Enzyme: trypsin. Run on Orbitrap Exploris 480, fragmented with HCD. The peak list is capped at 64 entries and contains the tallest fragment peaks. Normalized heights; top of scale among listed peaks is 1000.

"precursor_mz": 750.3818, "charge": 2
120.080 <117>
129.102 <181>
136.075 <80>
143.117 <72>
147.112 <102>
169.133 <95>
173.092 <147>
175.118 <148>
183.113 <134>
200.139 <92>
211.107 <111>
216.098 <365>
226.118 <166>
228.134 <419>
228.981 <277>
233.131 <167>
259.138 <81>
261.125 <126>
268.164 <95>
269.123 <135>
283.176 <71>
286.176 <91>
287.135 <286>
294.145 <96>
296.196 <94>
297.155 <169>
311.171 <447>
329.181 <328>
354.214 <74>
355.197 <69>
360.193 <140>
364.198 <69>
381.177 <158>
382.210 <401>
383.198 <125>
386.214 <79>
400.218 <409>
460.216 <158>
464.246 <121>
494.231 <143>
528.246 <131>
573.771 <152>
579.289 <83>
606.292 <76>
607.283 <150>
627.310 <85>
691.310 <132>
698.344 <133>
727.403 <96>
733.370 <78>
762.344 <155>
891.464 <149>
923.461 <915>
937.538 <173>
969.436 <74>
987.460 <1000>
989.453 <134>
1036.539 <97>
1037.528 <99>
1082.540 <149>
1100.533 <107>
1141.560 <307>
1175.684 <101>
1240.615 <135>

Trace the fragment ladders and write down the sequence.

The precursor has m/z 750.3818 and charge 2+, which gives a neutral mass of 1498.749 Da.

y series from the C-terminal end, starting value H2O + H+ (19.018):
y1 147.112: +128.094 = K
y2 294.145: +147.033 = M(+15.99)
y3 381.177: +87.032 = S
y4 528.246: +147.069 = F
y5 691.310: +163.064 = Y
y6 762.344: +71.034 = A
y8 987.460: +225.116 = a gap that could be P + Q
y9 1100.533: +113.073 = L/I
Final y -> MH+: 399.22 = an unread stretch

From the N-terminus, the b series, with one proton (1.007) as its origin:
b2 228.134: +227.127 = a gap that could be A + R, or L/I + N, or Q + V
b3 329.181: +101.047 = T
b4 400.218: +71.037 = A

So far the sequence reads [227.127]TAL[225.116]AYFSM[+15.9949]K, with masses in place of the unread parts. Mass does not tell L from I, so L stands for either.

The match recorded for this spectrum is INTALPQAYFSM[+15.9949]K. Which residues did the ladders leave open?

227.127: IN, 227.127 by calculation
225.116: PQ, 225.111 by calculation
Calculated mass 1498.749 Da; observed 1498.749 Da.

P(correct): 99%
Fragment assignments: 120.080 [imm(F)], 129.102 [y1-H2O], 136.075 [imm(Y)], 147.112 [y1], 173.092 [TA internal], 200.139 [a2], 211.107 [b2-NH3], 216.098 [NT internal], 226.118 [PQ internal], 228.134 [b2], 268.164 [TAL-H2O internal], 269.123 [NTA-H2O internal], 286.176 [TAL internal], 287.135 [NTA internal], 294.145 [y2], 297.155 [PQA internal], 311.171 [b3-H2O], 329.181 [b3], 381.177 [y3], 382.210 [b4-H2O], 383.198 [b4-NH3], 400.218 [b4], 460.216 [PQAY internal], 464.246 [y4-CH4SO], 494.231 [y8++], 528.246 [y4], 607.283 [PQAYF internal], 627.310 [y5-CH4SO], 691.310 [y5], 698.344 [y6-CH4SO], 762.344 [y6], 923.461 [y8-CH4SO], 969.436 [y8-H2O], 987.460 [y8], 1036.539 [y9-CH4SO], 1082.540 [y9-H2O], 1100.533 [y9]